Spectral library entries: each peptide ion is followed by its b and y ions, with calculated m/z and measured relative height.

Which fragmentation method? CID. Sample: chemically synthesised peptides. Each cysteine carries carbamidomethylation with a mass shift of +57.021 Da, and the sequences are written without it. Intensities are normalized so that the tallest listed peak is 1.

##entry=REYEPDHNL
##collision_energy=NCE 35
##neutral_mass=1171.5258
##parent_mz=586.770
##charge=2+
521.223; 1.00 b8 2+
578.257; 0.71 b4
464.201; 0.22 b7 2+
790.337; 0.16 b6
927.396; 0.13 b7
383.204; 0.06 y3
595.283; 0.06 y5
246.145; 0.04 y2
449.214; 0.02 b3
498.231; 0.02 y4
675.310; 0.02 b5
508.720; 0.01 y8 2+
$$$$

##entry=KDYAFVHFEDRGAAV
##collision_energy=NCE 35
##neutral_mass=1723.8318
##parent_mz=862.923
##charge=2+
1001.480; 1.00 y9
804.384; 0.68 b14 2+
741.362; 0.62 y13 2+
1100.548; 0.41 y10
768.865; 0.40 b13 2+
717.353; 0.36 y7
724.366; 0.30 b6
798.876; 0.30 y14 2+
1247.617; 0.24 y11
473.283; 0.22 y5
1252.563; 0.20 b10
588.310; 0.19 y6
1008.494; 0.14 b8
1137.536; 0.14 b9
625.298; 0.12 b5
704.836; 0.11 b11 2+
1318.654; 0.11 y12
733.347; 0.07 b12 2+
1481.717; 0.07 y13
501.244; 0.06 y9 2+
478.230; 0.04 b4
624.312; 0.04 y11 2+
659.831; 0.04 y12 2+
407.193; 0.03 b3
626.785; 0.03 b10 2+
864.421; 0.02 y8
1596.744; 0.02 y14
550.778; 0.01 y10 2+
569.272; 0.01 b9 2+
1408.664; 0.01 b11
$$$$

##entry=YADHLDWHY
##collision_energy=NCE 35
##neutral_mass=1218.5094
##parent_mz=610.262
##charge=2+
715.305; 1.00 b6
519.725; 0.76 b8 2+
505.219; 0.61 y3
528.730; 0.44 y8 2+
493.212; 0.27 y7 2+
733.330; 0.18 y5
435.698; 0.17 y6 2+
487.194; 0.14 b4
901.384; 0.14 b7
319.140; 0.13 y2
600.278; 0.12 b5
870.389; 0.11 y6
620.246; 0.10 y4
985.416; 0.09 y7
235.108; 0.04 b2
350.135; 0.04 b3
1038.443; 0.04 b8
1056.453; 0.02 y8
$$$$

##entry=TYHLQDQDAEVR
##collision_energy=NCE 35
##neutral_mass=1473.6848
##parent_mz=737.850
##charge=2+
605.794; 1.00 y10 2+
960.438; 0.33 y8
1073.522; 0.28 y9
832.380; 0.19 y7
402.177; 0.18 b3
717.353; 0.14 y6
474.267; 0.12 y4
1001.432; 0.09 b8
274.187; 0.08 y2
515.261; 0.08 b4
1201.512; 0.08 b10
643.320; 0.07 b5
758.347; 0.07 b6
403.230; 0.05 y3
687.326; 0.05 y11 2+
589.294; 0.04 y5
1210.581; 0.04 y10
886.405; 0.02 b7
1072.469; 0.02 b9
1300.580; 0.02 b11
$$$$

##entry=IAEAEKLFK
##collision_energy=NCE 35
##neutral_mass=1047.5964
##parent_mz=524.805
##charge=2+
432.745; 1.00 y7 2+
468.263; 0.93 y8 2+
864.483; 0.92 y7
735.440; 0.53 y6
185.128; 0.34 b2
664.403; 0.25 y5
935.520; 0.25 y8
902.498; 0.22 b8
407.265; 0.19 y3
535.360; 0.19 y4
514.251; 0.17 b5
755.430; 0.17 b7
294.181; 0.16 y2
314.171; 0.13 b3
385.208; 0.10 b4
642.346; 0.08 b6
368.224; 0.04 y6 2+
451.753; 0.02 b8 2+
378.219; 0.01 b7 2+
$$$$

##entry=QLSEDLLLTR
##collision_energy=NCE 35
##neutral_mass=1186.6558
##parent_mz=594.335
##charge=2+
502.335; 1.00 y4
389.251; 0.30 y3
946.520; 0.17 y8
730.446; 0.13 y6
615.419; 0.09 y5
473.764; 0.04 y8 2+
859.488; 0.04 y7
242.150; 0.02 b2
530.306; 0.02 y9 2+
799.420; 0.02 b7
$$$$

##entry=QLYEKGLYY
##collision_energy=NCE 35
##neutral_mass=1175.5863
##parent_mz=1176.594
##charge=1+
995.520; 1.00 b8
832.456; 0.62 b7
643.345; 0.33 y5
935.451; 0.22 y7
772.388; 0.18 y6
662.351; 0.13 b5
534.256; 0.10 b4
719.372; 0.08 b6
405.213; 0.04 b3
1048.535; 0.01 y8
$$$$

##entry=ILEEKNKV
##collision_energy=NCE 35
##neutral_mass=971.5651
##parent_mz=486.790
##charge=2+
746.404; 1.00 y6
430.248; 0.59 y7 2+
227.175; 0.41 b2
428.250; 0.28 b7 2+
617.362; 0.26 y5
364.203; 0.21 b6 2+
373.706; 0.14 y6 2+
356.218; 0.10 b3
859.488; 0.10 y7
360.224; 0.08 y3
613.356; 0.04 b5
727.398; 0.04 b6
855.493; 0.04 b7
246.181; 0.03 y2
$$$$